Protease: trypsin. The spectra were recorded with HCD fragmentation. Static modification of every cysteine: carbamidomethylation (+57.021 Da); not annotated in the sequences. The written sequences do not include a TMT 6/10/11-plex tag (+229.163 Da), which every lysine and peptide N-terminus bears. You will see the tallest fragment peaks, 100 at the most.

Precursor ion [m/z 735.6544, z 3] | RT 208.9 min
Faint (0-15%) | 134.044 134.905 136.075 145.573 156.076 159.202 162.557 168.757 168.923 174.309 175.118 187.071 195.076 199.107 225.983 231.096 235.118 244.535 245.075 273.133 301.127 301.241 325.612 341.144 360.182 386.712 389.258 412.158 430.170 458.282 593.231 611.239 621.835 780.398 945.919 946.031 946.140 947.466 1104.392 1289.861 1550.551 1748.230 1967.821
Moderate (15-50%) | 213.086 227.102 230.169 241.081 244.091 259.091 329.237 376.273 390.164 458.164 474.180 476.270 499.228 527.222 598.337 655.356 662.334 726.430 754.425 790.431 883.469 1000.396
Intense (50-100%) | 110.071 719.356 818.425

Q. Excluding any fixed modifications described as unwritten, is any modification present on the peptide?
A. Yes, the peptide carries oxidation on M2.

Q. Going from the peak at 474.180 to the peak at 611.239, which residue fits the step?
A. Here the gap is 137.059, a match for histidine (H) with its residue mass of 137.059.

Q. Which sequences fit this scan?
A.
- VM[Oxidation]GEGVEEEPEYHPDQD - 99%

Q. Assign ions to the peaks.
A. 134.044 -> y1, 474.180 -> y4, 611.239 -> y5, 1000.396 -> y8, 329.237 -> b1, 476.270 -> b2, 662.334 -> b4, 719.356 -> b5, 818.425 -> b6, 947.466 -> b7, 244.091 -> y2-H2O, 245.075 -> y2-NH3, 593.231 -> y5-H2O, 598.337 -> b4-CH4SO, 655.356 -> b5-CH4SO, 754.425 -> b6-CH4SO, 883.469 -> b7-CH4SO, 301.241 -> a1, 790.431 -> a6, 341.144 -> int(PDQ), 390.164 -> int(PEY), 412.158 -> int(EYH-H2O), 430.170 -> int(EYH), 527.222 -> int(PEYH), 110.071 -> imm. H, 136.075 -> imm. Y, 230.169 -> tag ion

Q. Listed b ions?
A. b1, b2, b4, b5, b6 and b7.

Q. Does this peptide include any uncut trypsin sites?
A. No, none.

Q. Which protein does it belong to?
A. Dynein beta chain, flagellar outer arm (ODA4, Q39565), residues 1140 to 1156 (shared; other genes: 1).

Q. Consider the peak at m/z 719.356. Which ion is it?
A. That's b5 at m/z 719.356, in other words the first 5 residues (VMGEG), charge 1+.